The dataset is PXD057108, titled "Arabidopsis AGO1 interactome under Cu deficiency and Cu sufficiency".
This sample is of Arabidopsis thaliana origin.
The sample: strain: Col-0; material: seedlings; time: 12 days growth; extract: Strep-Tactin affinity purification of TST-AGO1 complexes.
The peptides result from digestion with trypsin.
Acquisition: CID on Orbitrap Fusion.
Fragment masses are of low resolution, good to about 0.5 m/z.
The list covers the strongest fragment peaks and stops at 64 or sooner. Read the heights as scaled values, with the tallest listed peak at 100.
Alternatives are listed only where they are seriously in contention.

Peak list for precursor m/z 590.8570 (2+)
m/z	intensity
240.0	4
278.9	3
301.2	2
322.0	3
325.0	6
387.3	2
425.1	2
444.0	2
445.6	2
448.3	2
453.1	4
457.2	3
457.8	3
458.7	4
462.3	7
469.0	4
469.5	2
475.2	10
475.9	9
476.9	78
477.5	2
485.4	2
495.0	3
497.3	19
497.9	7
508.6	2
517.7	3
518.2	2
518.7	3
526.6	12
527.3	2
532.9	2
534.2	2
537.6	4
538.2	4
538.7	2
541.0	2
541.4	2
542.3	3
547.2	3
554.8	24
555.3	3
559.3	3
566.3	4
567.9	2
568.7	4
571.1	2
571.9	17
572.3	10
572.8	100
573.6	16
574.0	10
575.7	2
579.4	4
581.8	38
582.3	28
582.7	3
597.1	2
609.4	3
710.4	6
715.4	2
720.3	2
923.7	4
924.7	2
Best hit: EKNVIKPAPGK
P(correct): 98%
Calculated monoisotopic mass: 1179.6976 Da; Intensity explained: 12%; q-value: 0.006; Neutral mass: 1179.699 Da; Order not fixed by the main ion series: K2-V4, I5-A8, P9-K11
Annotated peaks:
b2-H2O 240.0
y3 301.2
y10++ 526.6
b5-H2O 566.3
parent-H2O++ 581.8
y7 710.4